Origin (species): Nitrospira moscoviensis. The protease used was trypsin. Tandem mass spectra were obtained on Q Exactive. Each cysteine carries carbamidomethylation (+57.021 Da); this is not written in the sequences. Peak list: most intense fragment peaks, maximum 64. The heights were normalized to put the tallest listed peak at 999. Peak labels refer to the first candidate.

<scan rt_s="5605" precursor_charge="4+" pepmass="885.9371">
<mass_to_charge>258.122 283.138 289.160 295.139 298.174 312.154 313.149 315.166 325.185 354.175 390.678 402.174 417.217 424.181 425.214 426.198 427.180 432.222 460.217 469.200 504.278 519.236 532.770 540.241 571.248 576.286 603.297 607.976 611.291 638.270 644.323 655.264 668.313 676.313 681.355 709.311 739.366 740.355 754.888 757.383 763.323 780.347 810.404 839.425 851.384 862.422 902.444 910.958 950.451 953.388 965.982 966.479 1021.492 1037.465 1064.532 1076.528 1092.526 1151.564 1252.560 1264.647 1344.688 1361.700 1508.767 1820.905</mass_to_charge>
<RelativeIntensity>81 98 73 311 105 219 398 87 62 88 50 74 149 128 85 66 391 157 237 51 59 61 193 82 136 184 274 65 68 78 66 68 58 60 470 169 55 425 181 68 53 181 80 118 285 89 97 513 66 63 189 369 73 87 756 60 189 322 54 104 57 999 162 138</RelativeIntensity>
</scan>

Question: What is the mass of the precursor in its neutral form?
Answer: Multiplying (m/z − 1.00728) by 4 gives a neutral mass of 3539.719 Da.

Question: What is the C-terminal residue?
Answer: That is arginine (R).

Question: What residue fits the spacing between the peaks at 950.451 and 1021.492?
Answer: Peak-to-peak difference 71.041; matches alanine (A), residue mass 71.037.

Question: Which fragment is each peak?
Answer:
  289.16 y2 +NR
  417.22 y3 +Q
  603.30 y4 +W
  740.36 y5 +H
  839.43 y6 +V
  1064.53 y8 +PQ
  532.77 y8^2+
  1151.56 y9 +S
  576.29 y9^2+
  1264.65 y10 +L
  1361.70 y11 +P
  681.36 y11^2+
  1508.77 y12 +F
  754.89 y12^2+
  1820.91 y15 +PSQ
  910.96 y15^2+
  950.45 b10
  1021.49 b11 +A
  1092.53 b12 +A
  810.40 y13-NH3^2+
  902.44 y15-NH3^2+
  965.98 y16-H2O^2+
  966.48 y16-NH3^2+
  258.12 internal AW
  283.14 internal PNA
  295.14 internal QPS-H2O
  298.17 internal PLS
  312.15 internal PVD
  313.15 internal QPS
  315.17 internal SQV
  325.19 internal VQP
  354.18 internal PNAA
  402.17 internal WSQ
  425.21 internal PNAAA
  427.18 internal PVDD
  460.22 internal PSQF
  611.29 internal PNAAAW
  638.27 internal PVDDPN

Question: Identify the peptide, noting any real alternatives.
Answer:
1. GALPVDDPNAAAWSQVQPSQFPLSPQVHWQNR [99%]

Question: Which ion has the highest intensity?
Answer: m/z 1361.700 is due to y11, that is, the last 11 residues (PLSPQVHWQNR), charge 1+.